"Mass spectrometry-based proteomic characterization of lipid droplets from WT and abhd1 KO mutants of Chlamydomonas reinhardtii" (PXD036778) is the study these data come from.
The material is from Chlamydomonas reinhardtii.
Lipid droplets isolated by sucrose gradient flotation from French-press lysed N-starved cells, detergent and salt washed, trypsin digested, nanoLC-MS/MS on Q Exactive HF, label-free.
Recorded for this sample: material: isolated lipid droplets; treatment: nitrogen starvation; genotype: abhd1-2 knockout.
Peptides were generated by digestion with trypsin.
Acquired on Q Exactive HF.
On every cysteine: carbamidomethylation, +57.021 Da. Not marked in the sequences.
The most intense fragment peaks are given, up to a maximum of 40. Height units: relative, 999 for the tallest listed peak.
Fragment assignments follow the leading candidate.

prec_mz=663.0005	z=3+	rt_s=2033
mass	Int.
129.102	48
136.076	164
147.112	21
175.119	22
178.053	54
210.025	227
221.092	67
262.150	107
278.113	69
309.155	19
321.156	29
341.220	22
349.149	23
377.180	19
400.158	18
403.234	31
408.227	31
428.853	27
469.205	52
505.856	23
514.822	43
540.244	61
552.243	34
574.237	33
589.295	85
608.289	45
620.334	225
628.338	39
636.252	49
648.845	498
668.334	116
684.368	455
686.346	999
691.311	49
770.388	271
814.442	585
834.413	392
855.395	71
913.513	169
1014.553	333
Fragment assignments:
147.112	y(1) +K
403.234	y(5)
589.295	y(7) +GE
686.346	y(8) +P
814.442	y(9) +K
913.513	y(10) +V
1014.553	y(11) +T
620.334	y(13)²⁺ +PQ
648.845	y(14)²⁺ +G
684.368	y(15)²⁺ +A
770.388	y(17)²⁺ +GN(+0.98)
834.413	y(19)²⁺ +GA
377.180	b(4)
691.311	b(8)
668.334	y(8)-H2O
129.102	a(2)
221.092	int GY
278.113	int GYG
349.149	int GYGA
469.205	int PGEGGA
136.076	Y immonium
Candidate peptides:
#1 VGYGAGN(+0.98)AGPQTVKPGEGGAAK, 98%
Chemical formula: C85H135N25O30
Calculated monoisotopic mass: 1985.9807 Da
Precursor error: -0.5 ppm
Matched intensity: 83%
Bond coverage: 13 of 21
Protein match: Uncharacterized protein (CHLRE_09g390763v5, A8J195)
Protein positions: 187-208
Protein's organism: Chlamydomonas reinhardtii
Neutral mass: 1985.980 Da